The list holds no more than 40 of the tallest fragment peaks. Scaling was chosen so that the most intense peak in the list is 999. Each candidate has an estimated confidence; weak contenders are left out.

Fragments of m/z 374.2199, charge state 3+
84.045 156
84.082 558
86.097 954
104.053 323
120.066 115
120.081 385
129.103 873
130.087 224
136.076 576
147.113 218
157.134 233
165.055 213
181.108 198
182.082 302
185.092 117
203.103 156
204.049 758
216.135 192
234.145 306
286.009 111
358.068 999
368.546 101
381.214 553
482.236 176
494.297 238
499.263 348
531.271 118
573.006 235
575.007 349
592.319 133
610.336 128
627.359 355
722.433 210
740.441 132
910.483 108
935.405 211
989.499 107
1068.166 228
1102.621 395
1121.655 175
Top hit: QRVDKIFSK
Probability correct: 0.99
Modified residues: none; Formula: C50H85N15O14; Calculated mass: 1119.6400 Da; Mass error: -1.9 ppm; Backbone bonds with an ion: 5 of 8; Observed mass: 1119.638 Da; Order not fixed by the main ion series: Q1-D4
Interpreted peaks:
mz,ion
84.045,imm(Q-NH3)
84.082,imm(K-NH3)
86.097,imm(L/I)
120.081,imm(F)
129.103,y1-H2O
130.087,y1-NH3
147.113,y1
216.135,y2-H2O
234.145,y2
368.546,prec-NH3+++
381.214,y3
482.236,b4-NH3
494.297,y4
499.263,b4
610.336,b5-NH3
627.359,b5
722.433,b6-H2O
740.441,b6

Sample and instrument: Species: Homo sapiens. The sample: material: lung tumor tissue; clinical group: non-small cell lung carcinoma; extract: MHC class I immunoprecipitation (W6/32), eluted peptides. No protease was added before measurement. Measured on orbitrap.